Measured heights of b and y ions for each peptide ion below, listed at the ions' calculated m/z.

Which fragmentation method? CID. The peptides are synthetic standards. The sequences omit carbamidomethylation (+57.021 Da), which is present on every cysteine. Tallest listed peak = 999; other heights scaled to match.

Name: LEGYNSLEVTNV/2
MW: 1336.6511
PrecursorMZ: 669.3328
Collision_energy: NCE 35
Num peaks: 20
232.129 160 y2+
243.134 23 b2+
300.155 13 b3+
333.177 378 y3+
432.245 340 y4+
463.219 54 b4+
561.288 484 y5+
577.262 163 b5+
664.294 1 b6+
674.372 6 y6+
761.404 123 y7+
777.378 462 b7+
875.447 113 y8+
906.420 646 b8+
1005.489 999 b9+
1038.510 12 y9+
1095.532 12 y10+
1106.536 482 b10+
1220.579 148 b11+
1224.574 3 y11+

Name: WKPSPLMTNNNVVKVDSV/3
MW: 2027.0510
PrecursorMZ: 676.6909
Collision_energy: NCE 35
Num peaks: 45
205.118 53 y2+
206.621 3 b3++
274.158 16 y5++
315.182 166 b2+
320.145 28 y3+
355.205 41 b6++
373.226 49 y7++
412.234 58 b3+
419.214 61 y4+
420.725 84 b7++
430.248 64 y8++
471.249 103 b8++
487.269 48 y9++
499.266 84 b4+
528.271 84 b9++
544.291 102 y10++
547.309 385 y5+
585.292 147 b10++
594.815 239 y11++
596.319 117 b5+
642.314 337 b11++
646.377 999 y6+
660.335 381 y12++
691.848 207 b12++
709.403 80 b6+
741.382 242 b13++
745.445 201 y7+
765.403 306 y14++
805.430 330 b14++
840.444 210 b7+
854.964 478 b15++
857.446 707 y16++
859.488 181 y8+
912.477 867 b16++
921.493 56 y17++
941.491 147 b8+
955.993 479 b17++
973.531 108 y9+
1055.534 32 b9+
1087.574 40 y10+
1169.577 29 b10+
1188.622 50 y11+
1283.620 7 b11+
1319.662 14 y12+
1382.688 14 b12+

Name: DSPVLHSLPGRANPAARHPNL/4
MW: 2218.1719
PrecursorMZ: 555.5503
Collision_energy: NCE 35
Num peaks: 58
203.066 127 b2+
212.791 32 y5+++
236.470 6 y6+++
246.145 37 y2+
260.149 2 y7+++
300.119 16 b3+
318.682 10 y5++
325.169 19 b6++
343.198 607 y3+
354.193 23 y10+++
354.201 23 y6++
368.685 10 b7++
387.212 4 b11+++
389.720 4 y7++
399.187 72 b4+
425.227 72 b8++
425.234 72 y12+++
438.246 31 y8++
448.905 32 b13+++
457.585 280 y13+++
480.257 21 y4+
481.256 67 b14+++
495.267 89 y9++
495.280 89 y14+++
512.271 159 b5+
528.615 40 b16+++
569.977 981 y16+++
580.648 64 b17+++
607.671 295 y17+++
615.833 31 b12++
636.358 116 y5+
637.347 54 y12++
640.694 183 y18+++
649.330 75 b6+
658.685 101 b19+++
685.874 999 y13++
696.700 259 b20+++
707.395 208 y6+
721.381 24 b14++
736.362 22 b7+
742.416 93 y14++
756.900 24 b15++
778.432 15 y7+
785.932 236 y15++
792.418 15 b16++
849.446 100 b8+
854.461 63 y16++
870.469 38 b17++
875.485 9 y8+
911.003 26 y17++
938.998 3 b18++
946.499 2 b9+
960.537 4 y18++
989.528 2 y9+
1052.580 1 y20++
1060.565 2 y10+
1159.622 1 b11+
1583.829 1 b16+

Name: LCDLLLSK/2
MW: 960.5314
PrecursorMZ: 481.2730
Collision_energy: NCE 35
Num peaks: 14
147.113 10 y1+
234.145 80 y2+
274.122 231 b2+
347.229 94 y3+
389.149 94 b3+
424.731 95 y7++
460.313 73 y4+
502.233 39 b4+
573.397 98 y5+
615.317 63 b5+
688.424 999 y6+
728.401 54 b6+
815.433 15 b7+
848.455 259 y7+

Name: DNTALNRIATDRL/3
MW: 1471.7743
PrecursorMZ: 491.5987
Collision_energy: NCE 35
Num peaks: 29
144.605 1 y2++
202.119 3 y3++
230.077 78 b2+
252.642 6 y4++
288.161 13 y5++
288.203 13 y2+
331.125 41 b3+
344.703 4 y6++
393.199 62 b7++
402.162 34 b4+
403.230 49 y3+
422.754 19 y7++
449.741 80 b8++
479.775 999 y8++
485.259 7 b9++
504.278 127 y4+
515.246 20 b5+
536.317 251 y9++
571.836 242 y10++
575.315 192 y5+
593.297 5 b11++
622.359 433 y11++
629.289 5 b6+
671.347 47 b12++
679.381 6 y12++
688.399 32 y6+
785.390 27 b7+
844.500 1 y7+
898.474 3 b8+

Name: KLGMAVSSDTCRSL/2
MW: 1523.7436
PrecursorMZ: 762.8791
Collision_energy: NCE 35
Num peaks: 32
219.134 2 y2+
242.186 21 b2+
299.208 17 b3+
344.197 3 b7++
375.235 20 y3+
430.248 54 b4+
445.226 11 b9++
463.206 8 y8++
501.285 98 b5+
512.740 9 y9++
535.266 50 y4+
548.259 9 y10++
600.354 256 b6+
636.313 562 y5+
642.290 10 y12++
653.816 110 b12++
687.386 87 b7+
697.332 118 b13++
698.832 217 y13++
751.340 78 y6+
774.418 16 b8+
838.372 257 y7+
889.445 353 b9+
925.404 999 y8+
990.492 25 b10+
1024.473 473 y9+
1095.510 396 y10+
1150.523 21 b11+
1226.550 68 y11+
1283.572 455 y12+
1306.624 1 b12+
1396.656 177 y13+

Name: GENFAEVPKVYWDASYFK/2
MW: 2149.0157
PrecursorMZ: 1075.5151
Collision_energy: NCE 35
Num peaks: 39
301.114 2 b3+
448.183 32 b4+
457.245 36 y3+
519.220 29 b5+
536.277 7 b10++
544.277 50 y4+
615.314 174 y5+
648.262 46 b6+
653.827 2 y10++
702.353 72 y11++
730.341 179 y6+
747.331 102 b7+
751.888 13 y12++
768.362 9 b13++
803.880 8 b14++
816.409 18 y13++
844.384 9 b8+
847.396 10 b15++
851.927 50 y14++
916.420 74 y7+
925.462 56 y15++
928.928 8 b16++
972.479 7 b9+
982.483 169 y16++
1002.462 17 b17++
1079.483 20 y8+
1178.552 72 y9+
1234.610 25 b11+
1306.647 26 y10+
1403.699 999 y11+
1420.690 20 b12+
1502.768 173 y12+
1535.717 125 b13+
1606.754 13 b14+
1631.810 58 y13+
1693.786 16 b15+
1702.848 32 y14+
1856.849 25 b16+
1963.959 1 y16+

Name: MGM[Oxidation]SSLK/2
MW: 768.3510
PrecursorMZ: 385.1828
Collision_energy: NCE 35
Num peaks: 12
147.113 126 y1+
189.069 72 b2+
260.197 72 y2+
291.152 30 y5++
336.105 181 b3+
347.229 234 y3+
423.137 27 b4+
434.261 293 y4+
510.169 36 b5+
581.296 175 y5+
623.253 81 b6+
638.318 999 y6+

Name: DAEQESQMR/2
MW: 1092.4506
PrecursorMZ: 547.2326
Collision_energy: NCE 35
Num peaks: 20
175.119 121 y1+
187.071 210 b2+
261.129 5 y4++
306.159 572 y2+
316.114 389 b3+
325.650 2 y5++
389.679 82 y6++
434.218 234 y3+
444.173 241 b4+
454.201 560 y7++
489.719 61 y8++
521.250 999 y4+
573.215 481 b5+
650.293 824 y5+
660.247 138 b6+
778.351 792 y6+
788.306 229 b7+
907.394 204 y7+
919.346 192 b8+
978.431 1 y8+